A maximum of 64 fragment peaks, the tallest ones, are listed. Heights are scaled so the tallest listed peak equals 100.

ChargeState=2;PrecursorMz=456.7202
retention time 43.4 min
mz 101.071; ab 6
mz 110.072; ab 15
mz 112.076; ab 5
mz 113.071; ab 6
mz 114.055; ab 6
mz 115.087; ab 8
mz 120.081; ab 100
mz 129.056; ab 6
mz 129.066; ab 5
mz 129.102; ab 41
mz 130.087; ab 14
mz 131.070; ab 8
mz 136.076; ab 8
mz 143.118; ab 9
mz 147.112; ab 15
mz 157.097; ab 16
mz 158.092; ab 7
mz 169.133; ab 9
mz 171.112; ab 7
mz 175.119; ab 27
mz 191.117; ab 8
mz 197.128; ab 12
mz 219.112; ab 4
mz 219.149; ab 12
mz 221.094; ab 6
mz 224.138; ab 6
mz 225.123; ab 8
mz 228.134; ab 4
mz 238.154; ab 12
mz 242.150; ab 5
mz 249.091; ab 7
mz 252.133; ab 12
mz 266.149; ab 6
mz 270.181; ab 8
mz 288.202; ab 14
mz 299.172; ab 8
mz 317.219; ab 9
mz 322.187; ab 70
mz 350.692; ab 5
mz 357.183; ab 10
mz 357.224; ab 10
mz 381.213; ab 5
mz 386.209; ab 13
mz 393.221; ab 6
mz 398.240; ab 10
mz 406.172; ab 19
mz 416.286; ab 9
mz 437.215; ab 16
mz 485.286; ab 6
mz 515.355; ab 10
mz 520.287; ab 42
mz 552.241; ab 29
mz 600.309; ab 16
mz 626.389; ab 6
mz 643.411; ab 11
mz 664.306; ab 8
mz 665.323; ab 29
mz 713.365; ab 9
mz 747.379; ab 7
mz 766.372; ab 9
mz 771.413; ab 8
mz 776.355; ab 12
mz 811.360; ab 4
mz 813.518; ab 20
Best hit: QPNPDWR, 85% / other, 15%
Chemical formula: C40H57N13O12
Mass error: +1.0 ppm
Explained intensity: 11%
Annotated peaks: {"101.071": "a1", "158.092": "y1-NH3", "175.119": "y1", "437.215": "b4", "552.241": "b5", "766.372": "y6-H2O"}

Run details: The sample was sourced from Homo sapiens. The sample: extract: RIME chromatin immunoprecipitation. enzyme=trypsin. Instrument = Q Exactive; fragmentation = HCD.